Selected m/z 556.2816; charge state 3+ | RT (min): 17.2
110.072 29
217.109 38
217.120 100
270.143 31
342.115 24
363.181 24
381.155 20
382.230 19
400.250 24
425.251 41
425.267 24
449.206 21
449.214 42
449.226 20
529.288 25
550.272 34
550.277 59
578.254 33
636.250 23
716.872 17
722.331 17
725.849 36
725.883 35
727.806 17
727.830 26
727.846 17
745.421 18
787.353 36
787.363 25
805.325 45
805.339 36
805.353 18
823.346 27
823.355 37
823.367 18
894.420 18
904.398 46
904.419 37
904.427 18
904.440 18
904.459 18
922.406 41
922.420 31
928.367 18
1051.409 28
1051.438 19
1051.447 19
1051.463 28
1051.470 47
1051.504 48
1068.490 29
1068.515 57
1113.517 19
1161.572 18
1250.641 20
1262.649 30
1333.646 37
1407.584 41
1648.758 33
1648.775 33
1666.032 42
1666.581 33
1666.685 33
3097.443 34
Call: [Gln->pyro-Glu]-QVTHEGSTVEKTVAPT
Est. probability: 0.90
Modified residues: cyclisation to pyroglutamate on the N-terminus
Theoretical neutral mass: 1665.8210 Da
Intensity explained: 33%
Backbone bonds with an ion: 7 of 15
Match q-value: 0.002
Neutral mass: 1665.823 Da
Interpreted peaks: 217.12 (y2 +PT), 745.42 (y7), 449.21 (b4), 578.25 (b5 +E), 722.33 (b7 +GS), 823.36 (b8 +T), 922.42 (b9 +V), 1051.47 (b10 +E), 725.85 (b14 2+), 270.14 (y3-H2O), 805.35 (b8-H2O), 904.42 (b9-H2O), 1161.57 (b11-H2O), 1262.65 (b12-H2O), 716.87 (b14-H2O 2+), 894.42 (a9), 550.28 (prec-H2O 3+), 400.25 (internal-KTVA), 110.07 (H immonium)

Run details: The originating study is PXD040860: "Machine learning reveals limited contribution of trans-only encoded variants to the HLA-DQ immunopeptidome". Taxon: Homo sapiens. Experimental condition: run type: fraction series; strain: IHW09043; material: HLA-homozygous B lymphoblastoid cells; medium: RPMI with 15% fetal bovine serum and sodium pyruvate; extract: HLA-DQ-bound peptides (SPVL3 antibody affinity eluate); fraction: RP-HPLC fraction 16. The peptides under study were measured in the absence of a protease digestion step. The measurements were made on TripleTOF 5600.